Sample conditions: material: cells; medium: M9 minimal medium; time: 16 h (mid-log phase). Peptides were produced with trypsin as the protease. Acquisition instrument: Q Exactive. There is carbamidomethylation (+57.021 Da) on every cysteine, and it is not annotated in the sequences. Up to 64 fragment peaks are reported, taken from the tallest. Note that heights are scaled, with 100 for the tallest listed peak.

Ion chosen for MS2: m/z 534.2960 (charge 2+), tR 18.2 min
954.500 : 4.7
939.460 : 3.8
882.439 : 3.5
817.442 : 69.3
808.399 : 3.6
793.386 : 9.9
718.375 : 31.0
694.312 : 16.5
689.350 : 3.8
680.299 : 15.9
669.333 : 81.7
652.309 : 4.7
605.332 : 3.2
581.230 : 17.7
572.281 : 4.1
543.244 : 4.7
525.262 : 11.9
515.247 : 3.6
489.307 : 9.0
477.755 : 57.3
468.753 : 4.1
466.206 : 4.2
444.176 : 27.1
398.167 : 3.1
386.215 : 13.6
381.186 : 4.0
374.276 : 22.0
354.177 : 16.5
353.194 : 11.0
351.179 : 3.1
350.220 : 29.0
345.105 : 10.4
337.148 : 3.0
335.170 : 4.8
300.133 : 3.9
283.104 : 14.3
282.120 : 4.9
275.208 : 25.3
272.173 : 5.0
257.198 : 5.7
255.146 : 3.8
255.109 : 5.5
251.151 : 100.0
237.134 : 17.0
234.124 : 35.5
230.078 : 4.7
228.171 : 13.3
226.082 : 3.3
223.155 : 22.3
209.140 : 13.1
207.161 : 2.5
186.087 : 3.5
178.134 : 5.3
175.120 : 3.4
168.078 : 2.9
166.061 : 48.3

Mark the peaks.
HV-28 internal 209.14
a2 223.16
VK internal 228.17
ND internal 230.08
HV internal 237.13
b2 251.15
y2-18 257.20
y2 275.21
NDD internal 345.11
b3 350.22
y6-17^2+ 351.18
y3 374.28
VNDD internal 444.18
HVND internal 466.21
y8-18^2+ 468.75
y8^2+ 477.76
y4 489.31
b6 694.31
y6 718.38
b7 793.39
y7 817.44
y8 954.50

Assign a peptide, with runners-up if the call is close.
IHVNDDVKK (very strong, 99%)
Another precursor seems to contribute: QGGGVPADNPR/2 at m/z 534.26, with y1 175.12, b2 186.09, y2 272.17, b4 300.13, y3 386.22, y5 572.28, y6 669.33, y9 882.44, y10 939.46